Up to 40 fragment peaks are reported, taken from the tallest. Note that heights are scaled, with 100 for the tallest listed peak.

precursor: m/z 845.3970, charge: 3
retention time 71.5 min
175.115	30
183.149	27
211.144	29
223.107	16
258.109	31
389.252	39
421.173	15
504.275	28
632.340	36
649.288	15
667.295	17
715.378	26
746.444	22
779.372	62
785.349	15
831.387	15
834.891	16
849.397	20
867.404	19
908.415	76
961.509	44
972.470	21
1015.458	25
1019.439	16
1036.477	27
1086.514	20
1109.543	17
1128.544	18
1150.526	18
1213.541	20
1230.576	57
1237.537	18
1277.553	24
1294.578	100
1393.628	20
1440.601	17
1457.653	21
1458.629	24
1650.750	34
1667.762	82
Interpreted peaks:
183.149  int PL-CO
211.144  int PL
258.109  b(3)-H2O
389.252  y(3)
421.173  b(4)-H2O
504.275  y(4)
632.340  y(5)
649.288  b(6)-H2O
667.295  b(6)
715.378  y(6)-CH4SO
779.372  y(6)
849.397  b(8)-H2O
867.404  b(8)
908.415  y(7)
1019.439  y(8)-NH3
1036.477  y(8)
1086.514  y(9)-CH4SO
1150.526  y(9)
1230.576  y(11)-CH4SO
1237.537  y(10)
1277.553  y(11)-NH3
1294.578  y(11)
1440.601  y(12)-NH3
1457.653  y(12)
1650.750  y(14)-NH3
1667.762  y(14)
Candidates, best first: {"TSSYLDLSPLYGSNQEM[Oxidation]QDTIR": "99%"}
Mods: oxidation on M17
Formula: C107H168N28O41S
Precursor mass error: +1.9 ppm
Matched intensity: 74%
Neutral mass: 2533.169 Da

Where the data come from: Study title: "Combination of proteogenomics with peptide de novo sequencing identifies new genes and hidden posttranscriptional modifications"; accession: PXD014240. The sample under study is from Sordaria macrospora. Experimental condition: strain: R19027 (wild type); genotype: wild type; genome: PRJNA391581; material: mycelium; time: 7 days; medium: BMM liquid medium; method: trypsin digestion, pH 8. Proteolysis: trypsin.